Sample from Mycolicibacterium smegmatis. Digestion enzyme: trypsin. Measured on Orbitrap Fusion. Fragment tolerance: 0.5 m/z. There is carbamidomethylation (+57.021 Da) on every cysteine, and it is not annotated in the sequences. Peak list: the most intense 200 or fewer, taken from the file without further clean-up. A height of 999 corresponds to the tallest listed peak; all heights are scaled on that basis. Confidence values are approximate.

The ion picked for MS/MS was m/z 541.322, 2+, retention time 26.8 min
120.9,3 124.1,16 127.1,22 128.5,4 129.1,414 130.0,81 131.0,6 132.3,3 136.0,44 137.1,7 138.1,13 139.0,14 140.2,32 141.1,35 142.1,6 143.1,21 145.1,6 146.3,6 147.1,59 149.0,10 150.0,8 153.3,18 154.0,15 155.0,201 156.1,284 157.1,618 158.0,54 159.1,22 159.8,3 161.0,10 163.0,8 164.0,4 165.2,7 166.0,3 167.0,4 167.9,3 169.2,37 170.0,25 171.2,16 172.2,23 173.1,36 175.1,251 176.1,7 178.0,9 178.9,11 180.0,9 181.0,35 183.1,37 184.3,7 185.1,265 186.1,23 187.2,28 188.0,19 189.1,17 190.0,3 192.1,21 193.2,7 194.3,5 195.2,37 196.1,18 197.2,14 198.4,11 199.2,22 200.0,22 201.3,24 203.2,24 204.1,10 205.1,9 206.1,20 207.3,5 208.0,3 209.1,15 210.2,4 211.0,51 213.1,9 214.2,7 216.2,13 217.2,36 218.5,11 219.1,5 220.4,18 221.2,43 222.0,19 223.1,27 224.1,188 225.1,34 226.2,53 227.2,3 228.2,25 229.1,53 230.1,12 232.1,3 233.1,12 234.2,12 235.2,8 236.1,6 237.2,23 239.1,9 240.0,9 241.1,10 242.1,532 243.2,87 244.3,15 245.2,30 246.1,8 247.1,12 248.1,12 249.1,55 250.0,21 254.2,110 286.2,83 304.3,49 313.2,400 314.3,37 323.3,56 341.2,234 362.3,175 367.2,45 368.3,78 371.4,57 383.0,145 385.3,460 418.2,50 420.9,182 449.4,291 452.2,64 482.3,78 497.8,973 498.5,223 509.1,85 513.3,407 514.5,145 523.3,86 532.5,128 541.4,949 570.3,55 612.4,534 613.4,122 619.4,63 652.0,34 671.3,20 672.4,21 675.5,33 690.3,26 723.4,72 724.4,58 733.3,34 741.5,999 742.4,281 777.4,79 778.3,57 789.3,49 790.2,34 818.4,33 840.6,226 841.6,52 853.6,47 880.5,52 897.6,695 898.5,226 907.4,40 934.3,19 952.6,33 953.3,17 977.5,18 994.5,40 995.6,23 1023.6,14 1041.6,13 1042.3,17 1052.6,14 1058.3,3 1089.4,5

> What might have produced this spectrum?
SPGVEVKPLR (0.99)

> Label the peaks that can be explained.
157.1 → a2
175.1 → y1
185.1 → b2
224.1 → b3-18
242.1 → b3
313.2 → a4
341.2 → b4
362.3 → y6-18^2+
367.2 → y3-18
368.3 → y3-17
385.3 → y3
420.9 → y7^2+
449.4 → y8^2+
452.2 → b5-18
497.8 → y9^2+
513.3 → y4
514.5 → y4 isotope
532.5 → precursor-18^2+
612.4 → y5
613.4 → y5 isotope
723.4 → y6-18
741.5 → y6
742.4 → y6 isotope
777.4 → b8-17
840.6 → y7
841.6 → y7 isotope
880.5 → y8-17
897.6 → y8
898.5 → y8 isotope

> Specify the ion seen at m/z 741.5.
The peak at m/z 741.5 belongs to y6, i.e. the last 6 residues (EVKPLR), charge 1+.